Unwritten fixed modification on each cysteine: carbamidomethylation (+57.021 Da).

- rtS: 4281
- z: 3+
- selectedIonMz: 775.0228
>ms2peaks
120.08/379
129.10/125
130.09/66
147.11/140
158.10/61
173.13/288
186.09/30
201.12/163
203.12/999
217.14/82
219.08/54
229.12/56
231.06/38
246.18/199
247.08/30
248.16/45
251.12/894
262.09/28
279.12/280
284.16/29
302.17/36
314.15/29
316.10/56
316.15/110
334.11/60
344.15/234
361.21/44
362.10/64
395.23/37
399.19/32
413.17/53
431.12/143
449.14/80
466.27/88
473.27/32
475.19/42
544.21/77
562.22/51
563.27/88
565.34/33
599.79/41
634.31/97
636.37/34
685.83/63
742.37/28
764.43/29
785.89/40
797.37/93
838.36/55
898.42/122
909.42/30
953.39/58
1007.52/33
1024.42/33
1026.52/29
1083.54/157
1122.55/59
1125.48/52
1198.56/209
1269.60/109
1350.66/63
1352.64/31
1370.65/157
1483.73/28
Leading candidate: FMLDDMSITAN(deam)GKTYASDDVK
Match probability: 0.99
Modified residues: deamidation on N11; Elemental formula: C99H155N23O37S2; Theoretical neutral mass: 2322.0396 Da; Matched intensity: 67%; Backbone bonds with an ion: 15 of 20; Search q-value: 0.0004; Observed mass: 2322.047 Da
Marked peaks:
120.08  Imm-F
129.10  y1-H2O
130.09  y1-NH3
147.11  y1
173.13  SI-CO internal
201.12  SI internal
219.08  MS internal
229.12  LD internal
231.06  DD internal
246.18  y2
247.08  DM internal
251.12  a2
279.12  b2
284.16  SIT-H2O internal
302.17  SIT internal
316.10  DMS-H2O internal
334.11  DMS internal
344.15  LDD internal
361.21  y3
362.10  DDM internal
399.19  y7(2+)
449.14  DDMS internal
475.19  MLDD internal
563.27  y5
599.79  y11(2+)
634.31  y6
685.83  y13(2+)
742.37  y14(2+)
785.89  y15(2+)
797.37  y7
898.42  y8
1026.52  y9
1083.54  y10
1198.56  y11
1269.60  y12
1352.64  y13-H2O
1370.65  y13
1483.73  y14

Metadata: The peptides result from digestion with trypsin. Instrument and fragmentation method: Orbitrap Fusion Lumos, HCD.